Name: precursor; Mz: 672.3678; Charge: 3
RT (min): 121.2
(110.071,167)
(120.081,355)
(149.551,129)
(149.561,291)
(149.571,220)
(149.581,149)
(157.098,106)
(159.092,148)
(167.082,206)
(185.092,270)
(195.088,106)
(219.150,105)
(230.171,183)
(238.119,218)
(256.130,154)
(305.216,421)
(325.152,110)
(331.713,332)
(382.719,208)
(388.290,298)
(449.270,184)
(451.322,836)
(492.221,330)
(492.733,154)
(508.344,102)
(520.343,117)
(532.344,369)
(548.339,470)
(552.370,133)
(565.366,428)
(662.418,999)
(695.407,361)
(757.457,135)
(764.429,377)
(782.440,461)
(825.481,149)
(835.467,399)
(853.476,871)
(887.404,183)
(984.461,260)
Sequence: [TMTpro]-GSVFSAPSASGTPNK[TMTpro], 90%
Chemical formula: C76[13C]14H145N19[15N]4O28
Matched intensity: 67%
Bond coverage: 8 of 14
Source protein: Caldesmon 1 (Cald1, E9QA15)
Precursor neutral mass: 2014.082 Da
What each peak is:
y1 +K[TMTpro] 451.322
y2 +N 565.366
y3 +P 662.418
y3^2 331.713
b2 +[TMTpro]-GS 449.270
b3 +V 548.339
b4 +F 695.407
b5 +S 782.440
b6 +A 853.476
b5-H2O 764.429
b6-H2O 835.467
a3 520.343
a6 825.481
int. PS-CO 157.098
int. PS-H2O 167.082
int. PS 185.092
int. SAP-H2O 238.119
int. SAP 256.130
immonium F 120.081
whole tag 305.216

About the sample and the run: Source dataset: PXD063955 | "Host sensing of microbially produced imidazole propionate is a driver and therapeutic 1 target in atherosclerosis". Derived from Mus musculus. Proteins were digested with trypsin. Data were collected with HCD fragmentation on Orbitrap Fusion.